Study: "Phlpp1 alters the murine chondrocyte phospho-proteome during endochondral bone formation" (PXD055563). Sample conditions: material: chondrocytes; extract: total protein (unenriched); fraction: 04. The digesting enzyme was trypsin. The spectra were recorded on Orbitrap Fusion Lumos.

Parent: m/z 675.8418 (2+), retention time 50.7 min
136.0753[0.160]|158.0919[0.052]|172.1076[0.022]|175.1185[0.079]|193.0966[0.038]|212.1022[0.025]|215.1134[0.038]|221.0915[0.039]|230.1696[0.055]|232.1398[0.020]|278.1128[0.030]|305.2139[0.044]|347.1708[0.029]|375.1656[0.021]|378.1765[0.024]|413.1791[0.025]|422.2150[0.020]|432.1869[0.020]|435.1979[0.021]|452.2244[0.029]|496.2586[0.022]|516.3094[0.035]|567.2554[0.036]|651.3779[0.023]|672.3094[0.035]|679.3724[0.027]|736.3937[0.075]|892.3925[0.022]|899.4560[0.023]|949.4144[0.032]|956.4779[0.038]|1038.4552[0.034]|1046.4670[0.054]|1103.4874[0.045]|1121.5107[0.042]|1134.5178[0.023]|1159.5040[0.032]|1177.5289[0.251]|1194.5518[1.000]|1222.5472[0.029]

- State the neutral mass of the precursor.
  The value is 1349.669 Da, the product of (m/z − 1.00728) and 2.

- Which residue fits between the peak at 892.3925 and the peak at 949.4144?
  gap=57.0219; residue=glycine (G); residue mass=57.0215

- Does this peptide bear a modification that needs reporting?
  Yes, it is modified: a TMTpro tag on the N-terminus.

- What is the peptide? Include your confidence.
  (+304.21)-PGGYGYGYGR - 99%

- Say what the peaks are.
  Y immonium 136.0753, y1-NH3 158.0919, y1 175.1185, y2-NH3 215.1134, y2 232.1398, int. GGY 278.1128, whole tag 305.2139, y3-NH3 378.1765, y4-NH3 435.1979, y4 452.2244, b3 516.3094, a4 651.3779, y6 672.3094, b4 679.3724, b5 736.3937, y8 892.3925, b6 899.4560, y9 949.4144, b7 956.4779

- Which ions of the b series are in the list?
  b3, b4, b5, b6 and b7.

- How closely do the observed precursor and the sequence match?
  The computed m/z is 675.8417; the error is therefore +0.1 ppm.

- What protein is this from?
  RNA-binding protein 3 (Rbm3, O89086), residues 119 to 128.